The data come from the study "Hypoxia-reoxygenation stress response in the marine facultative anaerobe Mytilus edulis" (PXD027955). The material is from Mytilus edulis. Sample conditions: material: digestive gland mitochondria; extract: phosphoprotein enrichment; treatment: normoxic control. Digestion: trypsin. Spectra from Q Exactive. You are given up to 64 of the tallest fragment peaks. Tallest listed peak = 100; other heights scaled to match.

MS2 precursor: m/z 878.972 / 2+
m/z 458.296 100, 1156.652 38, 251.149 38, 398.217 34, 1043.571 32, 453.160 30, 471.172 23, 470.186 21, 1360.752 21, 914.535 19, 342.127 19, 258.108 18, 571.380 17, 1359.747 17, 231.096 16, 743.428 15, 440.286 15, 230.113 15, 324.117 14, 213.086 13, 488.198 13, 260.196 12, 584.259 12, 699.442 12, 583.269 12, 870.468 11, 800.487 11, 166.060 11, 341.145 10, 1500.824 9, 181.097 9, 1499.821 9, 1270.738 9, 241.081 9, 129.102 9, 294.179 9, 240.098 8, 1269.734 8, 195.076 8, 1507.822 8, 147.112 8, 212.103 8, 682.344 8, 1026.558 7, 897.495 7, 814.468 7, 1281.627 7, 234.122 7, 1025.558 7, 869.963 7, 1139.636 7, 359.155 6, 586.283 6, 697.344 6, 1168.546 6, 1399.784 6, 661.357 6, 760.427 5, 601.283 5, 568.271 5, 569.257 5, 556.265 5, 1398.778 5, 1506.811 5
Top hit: QETEILENTGALPTLK
Confidence: 0.99
Modifications: none
Elemental formula: C76H129N19O28
Matched intensity: 68%
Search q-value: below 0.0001
Neutral mass: 1755.929 Da
Interpreted peaks: 129.102 is y1-H2O; 147.112 is y1; 213.086 is int. ET-H2O; 230.113 is a2; 231.096 is int. ET; 240.098 is b2-H2O; 241.081 is b2-NH3; 258.108 is b2; 260.196 is y2; 341.145 is b3-H2O; 342.127 is b3-NH3; 359.155 is b3; 440.286 is y4-H2O; 458.296 is y4; 470.186 is b4-H2O; 471.172 is b4-NH3; 488.198 is b4; 571.380 is y5; 583.269 is b5-H2O; 584.259 is b5-NH3; 601.283 is b5; 697.344 is b6-NH3; 699.442 is y7; 800.487 is y8; 869.963 is p-H2O++; 870.468 is p-H2O++ iso1; 897.495 is y9-NH3; 914.535 is y9; 1025.558 is y10-H2O; 1026.558 is y10-H2O iso1; 1043.571 is y10; 1139.636 is y11-NH3; 1156.652 is y11; 1168.546 is b11-H2O; 1269.734 is y12; 1270.738 is y12 iso1; 1281.627 is b12-H2O; 1398.778 is y13; 1399.784 is y13 iso1; 1499.821 is y14; 1500.824 is y14 iso1
Another precursor seems to contribute: IHFPLATYAPVISAEK (2+, m/z 878.99): 251.149 is b2; 398.217 is b3; 743.428 is y7; 814.468 is y8; 1359.747 is y13; 1506.811 is y14